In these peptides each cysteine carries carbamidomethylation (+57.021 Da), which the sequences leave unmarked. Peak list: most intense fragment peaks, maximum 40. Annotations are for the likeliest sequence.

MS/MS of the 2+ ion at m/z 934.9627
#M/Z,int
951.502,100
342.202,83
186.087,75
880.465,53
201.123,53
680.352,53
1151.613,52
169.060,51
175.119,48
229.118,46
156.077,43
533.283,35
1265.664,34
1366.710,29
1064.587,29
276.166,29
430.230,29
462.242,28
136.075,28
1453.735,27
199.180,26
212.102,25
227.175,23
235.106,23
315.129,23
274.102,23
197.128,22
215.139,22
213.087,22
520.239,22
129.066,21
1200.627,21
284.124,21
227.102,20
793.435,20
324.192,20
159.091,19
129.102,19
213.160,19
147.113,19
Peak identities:
159.091 → imm W
169.060 → b2-NH3
175.119 → y1
186.087 → b2
201.123 → int SI
276.166 → y2
315.129 → b3
462.242 → y3
533.283 → y4
680.352 → y5
793.435 → y6
880.465 → y7
951.502 → y8
1064.587 → y9
1151.613 → y10
1265.664 → y11
1366.710 → y12
1453.735 → y13
Interpretation: GQETSTNSIASIFAWTR (99%)
Monoisotopic mass: 1867.9064 Da | Error: +2.4 ppm | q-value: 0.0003

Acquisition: Enzymatic digestion was performed using trypsin. Instrument and fragmentation method: Q Exactive, HCD.